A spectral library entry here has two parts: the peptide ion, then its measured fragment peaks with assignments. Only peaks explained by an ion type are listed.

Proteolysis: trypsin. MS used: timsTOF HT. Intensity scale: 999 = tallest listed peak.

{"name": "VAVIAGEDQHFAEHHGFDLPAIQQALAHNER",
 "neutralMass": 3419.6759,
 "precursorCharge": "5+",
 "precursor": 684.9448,
 "Mz": [418.199, 555.258, 626.295, 674.363, 674.866, 722.370, 739.377, 801.054, 810.420, 927.779, 938.477, 1013.481, 1179.633, 1519.724, 1779.925, 1916.982, 2967.401, 3021.429, 3321.612],
 "y": [101, 242, 217, 115, 138, 108, 108, 81, 155, 84, 229, 137, 135, 999, 300, 201, 856, 220, 194],
 "ann": ["y(3)", "y(4)", "y(5)", "y(12)++", "y(12)++ M+1", "y(6)-NH3", "y(6)", "y(21)+++", "y(7)", "y(24)+++", "y(8)", "y(27)+++", "y(10)", "y(27)++", "y(16)", "y(17)", "y(26)", "y(27)-NH3", "y(30)"]}
Conf.: 99%

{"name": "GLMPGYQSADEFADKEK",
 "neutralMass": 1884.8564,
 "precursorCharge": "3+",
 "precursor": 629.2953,
 "Mz": [404.251, 446.205, 519.275, 533.240, 590.318, 634.294, 706.821, 737.384, 849.398, 866.420, 981.447, 1052.496, 1139.521, 1249.570, 1430.644, 1487.667, 1566.707, 1584.720, 1715.764],
 "y": [19, 21, 15, 17, 30, 32, 21, 30, 15, 23, 27, 17, 16, 23, 22, 111, 56, 999, 150],
 "ann": ["y(3)", "int(PGYQ)", "y(4)", "int(PGYQS)", "y(5)", "y(11)++", "y(12)-H2O++", "y(6)", "y(7)-NH3", "y(7)", "y(8)", "y(9)", "y(10)", "y(11)-H2O", "y(12)", "y(13)", "y(14)-H2O", "y(14)", "y(15)"]}
Conf.: 99%